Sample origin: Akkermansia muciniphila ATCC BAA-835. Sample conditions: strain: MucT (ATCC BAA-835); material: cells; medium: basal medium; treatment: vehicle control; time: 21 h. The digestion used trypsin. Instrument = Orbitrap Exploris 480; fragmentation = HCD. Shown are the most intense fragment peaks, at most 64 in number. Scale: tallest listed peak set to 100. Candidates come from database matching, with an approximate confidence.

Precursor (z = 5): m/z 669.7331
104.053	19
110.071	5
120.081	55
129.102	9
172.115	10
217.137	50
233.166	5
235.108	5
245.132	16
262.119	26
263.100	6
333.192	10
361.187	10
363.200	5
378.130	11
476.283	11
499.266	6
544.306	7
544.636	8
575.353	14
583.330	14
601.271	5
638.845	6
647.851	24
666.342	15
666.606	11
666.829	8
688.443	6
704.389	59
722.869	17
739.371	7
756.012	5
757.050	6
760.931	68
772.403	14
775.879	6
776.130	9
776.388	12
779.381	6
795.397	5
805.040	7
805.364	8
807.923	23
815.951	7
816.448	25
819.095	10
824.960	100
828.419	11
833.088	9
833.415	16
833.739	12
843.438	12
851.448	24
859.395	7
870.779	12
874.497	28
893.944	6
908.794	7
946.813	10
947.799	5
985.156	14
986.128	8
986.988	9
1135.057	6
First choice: MLFDDLLNNPAKWMVESRDEHDIVLTSR 90%
Chemical formula: C146H230N40O46S2
Calculated mass: 3343.6329 Da
Precursor error: -1.1 ppm
Explained intensity: 30%
From protein: ATP:guanido phosphotransferase (Amuc_0058, B2ULB5)
Location: 1-28
Organism: Akkermansia muciniphila
Precursor neutral mass: 3343.629 Da
Stretches of unproven order: M1-L2, D5-L6, P10-K12, V15-D22, T26-R28
Peak identities: y3 at 363.20; y4 at 476.28; y5 at 575.35; y6 at 688.44; y14^2 at 828.42; y15^2 at 893.94; y16^2 at 986.99; y19^3 at 757.05; y21^3 at 833.09; y22^3 at 870.78; y24^3 at 946.81; y25^3 at 985.16; b2 at 245.13; a2 at 217.14; internal FDD at 378.13; Imm-M at 104.05; Imm-H at 110.07; Imm-F at 120.08; y21^3+i at 833.42